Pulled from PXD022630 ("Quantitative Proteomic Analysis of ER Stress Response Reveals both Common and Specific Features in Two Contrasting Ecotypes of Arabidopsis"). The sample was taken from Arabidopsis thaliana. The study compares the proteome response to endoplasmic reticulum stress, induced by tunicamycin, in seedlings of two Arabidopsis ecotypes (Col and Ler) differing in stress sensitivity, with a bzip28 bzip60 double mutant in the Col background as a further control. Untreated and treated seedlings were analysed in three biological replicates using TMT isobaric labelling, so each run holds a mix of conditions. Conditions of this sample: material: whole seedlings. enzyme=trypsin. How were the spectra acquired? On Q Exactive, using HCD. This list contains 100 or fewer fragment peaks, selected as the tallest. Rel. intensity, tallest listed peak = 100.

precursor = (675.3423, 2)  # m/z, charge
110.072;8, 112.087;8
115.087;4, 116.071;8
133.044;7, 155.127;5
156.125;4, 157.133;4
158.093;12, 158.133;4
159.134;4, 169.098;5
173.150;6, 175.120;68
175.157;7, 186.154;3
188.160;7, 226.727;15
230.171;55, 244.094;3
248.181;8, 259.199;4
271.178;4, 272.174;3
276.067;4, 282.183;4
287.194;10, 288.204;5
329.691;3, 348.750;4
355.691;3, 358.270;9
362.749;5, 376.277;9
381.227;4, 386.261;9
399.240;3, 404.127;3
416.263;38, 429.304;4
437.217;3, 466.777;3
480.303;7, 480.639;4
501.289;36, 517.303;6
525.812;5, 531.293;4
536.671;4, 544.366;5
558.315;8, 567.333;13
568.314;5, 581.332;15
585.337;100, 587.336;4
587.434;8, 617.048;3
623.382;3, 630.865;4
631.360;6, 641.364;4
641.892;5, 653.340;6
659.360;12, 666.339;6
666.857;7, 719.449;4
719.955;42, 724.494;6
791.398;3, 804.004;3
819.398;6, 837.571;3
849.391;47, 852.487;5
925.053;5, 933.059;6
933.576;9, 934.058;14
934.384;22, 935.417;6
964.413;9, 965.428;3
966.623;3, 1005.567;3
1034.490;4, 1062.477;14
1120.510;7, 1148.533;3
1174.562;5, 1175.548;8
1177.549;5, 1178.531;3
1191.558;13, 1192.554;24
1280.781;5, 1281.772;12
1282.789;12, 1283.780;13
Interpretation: [TMT6plex]-GVDGTC[Carbamidomethyl]DQIR - 99%
Backbone bonds with an ion: 9 of 9
Observed mass: 1348.670 Da
Order taken from the database: none
Peaks accounted for:
112.087 imm. R-NH3
133.044 imm. C(cam)
158.093 y1-NH3
175.120 y1
230.171 tag ion
259.199 a1
271.178 y2-NH3
287.194 b1
288.204 y2
358.270 a2
386.261 b2
399.240 y3-NH3
404.127 internal C[Carbamidomethyl]DQ
416.263 y3
501.289 b3
531.293 y4
558.315 b4
631.360 a5
659.360 b5
666.339 parent-H2O^2
791.398 a6
819.398 b6
849.391 y7
964.413 y8
965.428 y8 M+1
1034.490 a8
1062.477 b8
1175.548 b9